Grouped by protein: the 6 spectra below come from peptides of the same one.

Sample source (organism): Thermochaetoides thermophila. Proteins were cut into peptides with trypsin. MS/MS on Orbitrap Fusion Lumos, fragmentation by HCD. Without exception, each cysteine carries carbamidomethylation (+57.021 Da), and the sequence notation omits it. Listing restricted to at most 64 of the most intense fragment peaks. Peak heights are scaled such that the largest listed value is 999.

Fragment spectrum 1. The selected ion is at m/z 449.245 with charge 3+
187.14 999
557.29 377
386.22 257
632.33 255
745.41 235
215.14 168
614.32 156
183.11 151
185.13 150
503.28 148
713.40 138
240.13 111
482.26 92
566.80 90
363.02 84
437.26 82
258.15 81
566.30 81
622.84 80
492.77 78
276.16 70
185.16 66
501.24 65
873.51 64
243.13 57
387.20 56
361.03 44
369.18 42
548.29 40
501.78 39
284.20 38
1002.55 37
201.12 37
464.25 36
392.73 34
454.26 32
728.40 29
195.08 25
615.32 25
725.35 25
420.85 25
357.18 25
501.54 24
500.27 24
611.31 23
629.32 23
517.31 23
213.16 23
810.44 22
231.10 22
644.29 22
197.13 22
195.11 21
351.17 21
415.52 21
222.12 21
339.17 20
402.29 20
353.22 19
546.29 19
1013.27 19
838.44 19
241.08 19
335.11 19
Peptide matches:
1. TLEEKIEGGLEK | 99%
Identified fragments: 187.14 a2, 557.29 y10-H2O++, 632.33 y6, 745.41 y7, 215.14 b2, 503.28 y5, 566.80 y10++ isotope, 437.26 y8++, 258.15 y2-H2O, 566.30 y10++, 622.84 y11++, 492.77 y9-H2O++, 276.16 y2, 873.51 y8, 243.13 int. LE, 501.78 y9++, 1002.55 y9, 357.18 int. IEGG, 500.27 int. LEEK, 197.13 b2-H2O

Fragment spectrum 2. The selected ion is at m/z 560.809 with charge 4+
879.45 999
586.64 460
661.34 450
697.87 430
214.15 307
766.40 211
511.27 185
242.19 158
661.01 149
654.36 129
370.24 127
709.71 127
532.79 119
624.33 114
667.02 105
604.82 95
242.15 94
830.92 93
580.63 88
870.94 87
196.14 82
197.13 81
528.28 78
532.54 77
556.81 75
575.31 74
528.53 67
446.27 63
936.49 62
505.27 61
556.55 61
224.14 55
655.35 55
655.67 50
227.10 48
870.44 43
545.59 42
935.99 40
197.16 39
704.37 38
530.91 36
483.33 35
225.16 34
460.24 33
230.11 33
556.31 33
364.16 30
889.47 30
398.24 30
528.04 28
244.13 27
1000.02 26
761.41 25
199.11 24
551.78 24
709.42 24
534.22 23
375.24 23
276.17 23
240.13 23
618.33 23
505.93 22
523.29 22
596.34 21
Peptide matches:
1. LKQIPEHSVYRQSVEAVTR | 99%
Identified fragments: 879.45 y15++, 586.64 y15+++, 697.87 y12++, 214.15 int. QI-CO, 766.40 y13++, 511.27 y13+++, 242.19 b2, 654.36 y11++, 370.24 b3, 709.71 y18+++, 532.79 y18++++ isotope, 624.33 y16+++, 667.02 y17+++, 604.82 y10++, 242.15 int. QI, 830.92 y14++, 870.94 y15-NH3++, 532.54 y18++++, 556.81 prec-NH3++++ isotope, 575.31 y5, 446.27 y4, 936.49 y16++ isotope, 556.55 prec-NH3++++, 227.10 int. PE, 870.44 y15-H2O++, 935.99 y16++, 483.33 b4, 225.16 b2-NH3, 556.31 prec-H2O++++, 364.16 int. PEH, 889.47 y8, 1000.02 y17++, 761.41 y7, 199.11 int. PE-CO, 709.42 b6, 375.24 y3, 276.17 y2, 523.29 y9++

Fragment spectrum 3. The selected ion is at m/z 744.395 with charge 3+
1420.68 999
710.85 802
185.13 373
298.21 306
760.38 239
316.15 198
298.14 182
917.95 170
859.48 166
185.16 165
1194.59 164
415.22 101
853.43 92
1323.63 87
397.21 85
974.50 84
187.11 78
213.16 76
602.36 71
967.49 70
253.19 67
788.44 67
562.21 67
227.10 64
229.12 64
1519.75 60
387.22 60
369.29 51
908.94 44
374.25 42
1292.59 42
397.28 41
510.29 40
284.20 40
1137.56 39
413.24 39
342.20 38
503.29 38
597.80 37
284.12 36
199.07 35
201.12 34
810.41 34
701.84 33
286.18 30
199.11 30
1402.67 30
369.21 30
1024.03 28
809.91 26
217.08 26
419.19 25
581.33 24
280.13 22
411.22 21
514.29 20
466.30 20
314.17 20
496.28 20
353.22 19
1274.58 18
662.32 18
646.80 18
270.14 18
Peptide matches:
1. LALVESVVPEGYDAWVERAK | 99%
Identified fragments: 1420.68 y12, 710.85 y12++, 185.13 b2, 298.21 b3, 760.38 y13++, 316.15 int. VES, 298.14 int. VES-H2O, 917.95 y16++, 859.48 y7, 185.16 int. LV-CO, 1194.59 y10, 415.22 int. VESV, 853.43 y15++, 1323.63 y11, 974.50 y8, 187.11 int. SV, 213.16 int. LV, 602.36 y5, 967.49 y17++, 788.44 y6, 562.21 int. PEGYD, 227.10 int. PE, 229.12 int. VE, 1519.75 y13, 369.29 a4, 908.94 y16-H2O++, 374.25 y3, 397.28 b4, 284.20 int. ALV, 1137.56 y9, 413.24 int. ALVE, 342.20 int. LVE, 503.29 y4, 597.80 y10++, 284.12 int. PEG, 199.07 int. ES-H2O, 201.12 y2-NH3, 810.41 y14++ isotope, 701.84 y12-H2O++, 286.18 int. SVV, 199.11 int. PE-CO, 1402.67 y12-H2O, 1024.03 y18++, 809.91 y14++, 217.08 int. ES, 662.32 y11++

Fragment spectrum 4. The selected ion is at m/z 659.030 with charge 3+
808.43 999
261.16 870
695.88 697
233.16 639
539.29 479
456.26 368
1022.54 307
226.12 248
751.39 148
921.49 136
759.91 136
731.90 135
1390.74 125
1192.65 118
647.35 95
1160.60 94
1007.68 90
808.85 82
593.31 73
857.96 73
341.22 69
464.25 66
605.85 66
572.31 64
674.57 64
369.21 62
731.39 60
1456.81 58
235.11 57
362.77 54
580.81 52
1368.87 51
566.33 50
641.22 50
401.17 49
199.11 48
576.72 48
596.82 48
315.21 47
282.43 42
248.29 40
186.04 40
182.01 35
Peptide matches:
1. FLVPGAPTGLTGLGTHPSPR | 99%
Identified fragments: 808.43 y17++, 261.16 b2, 695.88 y14++, 233.16 a2, 539.29 y17+++, 456.26 y4, 1022.54 y10, 226.12 int. PGA, 751.39 y7, 921.49 y9, 759.91 y16++, 1390.74 y14, 1192.65 y12, 647.35 y13++, 593.31 y5, 857.96 y18++, 572.31 y18+++, 369.21 int. PTGL, 731.39 y15++, 199.11 int. PT, 596.82 y12++

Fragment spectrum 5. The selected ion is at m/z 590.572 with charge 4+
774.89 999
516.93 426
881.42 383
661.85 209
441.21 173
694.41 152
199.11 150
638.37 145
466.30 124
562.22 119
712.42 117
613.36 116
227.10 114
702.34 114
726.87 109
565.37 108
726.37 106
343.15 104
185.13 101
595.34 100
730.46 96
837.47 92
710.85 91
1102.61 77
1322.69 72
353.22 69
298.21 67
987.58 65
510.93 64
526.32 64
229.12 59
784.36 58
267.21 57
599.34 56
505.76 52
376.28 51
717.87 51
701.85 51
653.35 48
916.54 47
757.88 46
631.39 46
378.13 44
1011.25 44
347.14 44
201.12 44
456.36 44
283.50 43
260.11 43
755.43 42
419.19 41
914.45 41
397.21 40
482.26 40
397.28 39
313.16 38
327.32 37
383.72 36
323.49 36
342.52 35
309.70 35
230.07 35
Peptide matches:
1. LALVESVVPEGYDAWVERAKK | 99%
Identified fragments: 774.89 y13++, 516.93 y13+++, 661.85 y11++, 694.41 b7-H2O, 199.11 int. PE-CO, 562.22 int. PEGYD, 712.42 b7, 613.36 b6, 227.10 int. PE, 726.87 y12++ isotope, 726.37 y12++, 185.13 b2, 595.34 b6-H2O, 730.46 y6, 1102.61 y9, 1322.69 y11, 298.21 b3, 987.58 y8, 526.32 b5, 229.12 int. VE, 916.54 y7, 631.39 y5, 201.12 int. VE-CO, 397.28 b4

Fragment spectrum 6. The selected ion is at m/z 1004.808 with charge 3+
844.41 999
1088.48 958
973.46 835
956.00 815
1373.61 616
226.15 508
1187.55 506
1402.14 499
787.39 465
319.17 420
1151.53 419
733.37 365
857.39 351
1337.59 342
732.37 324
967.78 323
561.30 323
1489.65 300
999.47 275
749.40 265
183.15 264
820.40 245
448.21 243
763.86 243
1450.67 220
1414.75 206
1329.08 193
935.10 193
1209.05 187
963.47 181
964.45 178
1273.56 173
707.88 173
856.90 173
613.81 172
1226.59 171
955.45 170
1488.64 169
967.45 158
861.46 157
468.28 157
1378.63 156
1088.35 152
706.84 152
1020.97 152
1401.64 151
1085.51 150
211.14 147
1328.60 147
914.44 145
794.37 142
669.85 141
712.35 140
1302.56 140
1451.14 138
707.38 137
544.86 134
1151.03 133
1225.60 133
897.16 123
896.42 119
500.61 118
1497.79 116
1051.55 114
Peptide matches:
1. LPKEEDERVLEWDGEVDEGPELEGSR | 99%
Identified fragments: 844.41 y8, 1088.48 y10, 973.46 y9, 1373.61 y13, 226.15 int. PK, 1187.55 y11, 787.39 y7, 319.17 y3, 1337.59 y23++, 561.30 y5, 1489.65 y14 isotope, 183.15 a2, 820.40 b13++, 448.21 y4, 1329.08 y23-NH3++, 955.45 y9-H2O, 1488.64 y14, 468.28 b4, 1401.64 y24++, 211.14 b2, 669.85 b11++, 712.35 b6, 1151.03 y20++

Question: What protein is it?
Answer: NADH-ubiquinone oxidoreductase-like protein (CTHT_0029890, G0S8H4, Chaetomium thermophilum).

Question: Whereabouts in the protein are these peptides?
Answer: FLVPGAPTGLTGLGTHPSPR (27-46), LKQIPEHSVYRQSVEAVTR (60-78), LALVESVVPEGYDAWVERAK (81-100), LALVESVVPEGYDAWVERAKK (81-101), LPKEEDERVLEWDGEVDEGPELEGSR (143-168), TLEEKIEGGLEK (169-180).

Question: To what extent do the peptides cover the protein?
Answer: Coverage: 98 of 261 residues, 38%.